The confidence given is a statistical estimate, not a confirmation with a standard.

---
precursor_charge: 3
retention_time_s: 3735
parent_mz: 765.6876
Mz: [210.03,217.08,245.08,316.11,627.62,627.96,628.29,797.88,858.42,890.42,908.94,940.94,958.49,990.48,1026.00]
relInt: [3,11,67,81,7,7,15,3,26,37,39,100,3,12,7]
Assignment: DEAVTGQSEM[+15.9949]LKAEENRSER
Certainty: 90%
PTMs: oxidation on M10
Chemical formula: C90H151N29O39S
Monoisotopic mass: 2294.0445 Da
Precursor mass error: -1.5 ppm
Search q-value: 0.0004
Protein: Small ribosomal subunit protein bS6 (rpsF, Q88DE8)
Protein positions: 93-112
Neutral mass: 2294.041 Da
Residues whose order the peaks leave open: D1-E2, G6-Q7, S8-R20
Ion assignments:
797.88	y13 2+
890.42	y15 2+
940.94	y16 2+
1026.00	y18 2+
245.08	b2
316.11	b3
858.42	y15-CH4SO 2+
908.94	y16-CH4SO 2+
217.08	a2

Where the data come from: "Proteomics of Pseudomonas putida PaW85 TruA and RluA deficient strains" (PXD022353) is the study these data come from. In terms of species, the sample is from Pseudomonas putida KT2440. Experimental condition: strain: PaW85 (KT2440 isogenic); material: whole cells; genotype: truA deletion; medium: M9 glucose + casamino acids; time: mid-log phase. The protease used was trypsin. Acquired on LTQ Orbitrap XL.